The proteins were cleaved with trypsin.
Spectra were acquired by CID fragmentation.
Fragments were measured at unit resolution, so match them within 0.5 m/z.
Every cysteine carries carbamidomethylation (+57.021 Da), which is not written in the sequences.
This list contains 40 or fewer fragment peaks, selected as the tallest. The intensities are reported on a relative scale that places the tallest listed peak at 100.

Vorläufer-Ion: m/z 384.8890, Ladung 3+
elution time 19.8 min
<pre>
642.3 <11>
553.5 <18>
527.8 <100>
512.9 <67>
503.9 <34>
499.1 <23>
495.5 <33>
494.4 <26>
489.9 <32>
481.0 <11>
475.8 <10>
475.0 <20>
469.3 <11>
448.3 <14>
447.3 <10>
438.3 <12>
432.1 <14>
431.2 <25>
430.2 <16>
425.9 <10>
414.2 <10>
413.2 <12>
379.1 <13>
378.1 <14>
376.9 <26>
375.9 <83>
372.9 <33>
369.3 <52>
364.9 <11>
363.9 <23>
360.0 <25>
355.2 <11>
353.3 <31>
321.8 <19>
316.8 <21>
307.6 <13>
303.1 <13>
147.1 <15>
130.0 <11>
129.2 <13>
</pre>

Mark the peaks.
503.9 -> b8++ | 353.3 -> y6++ | 494.4 -> y4 | 431.2 -> b3-NH3 | 499.1 -> y8++ | 430.2 -> b7++ or b3-H2O | 147.1 -> y1 | 448.3 -> b3 | 129.2 -> a1 or y1-H2O

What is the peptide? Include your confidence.
RKYPNISFK - confident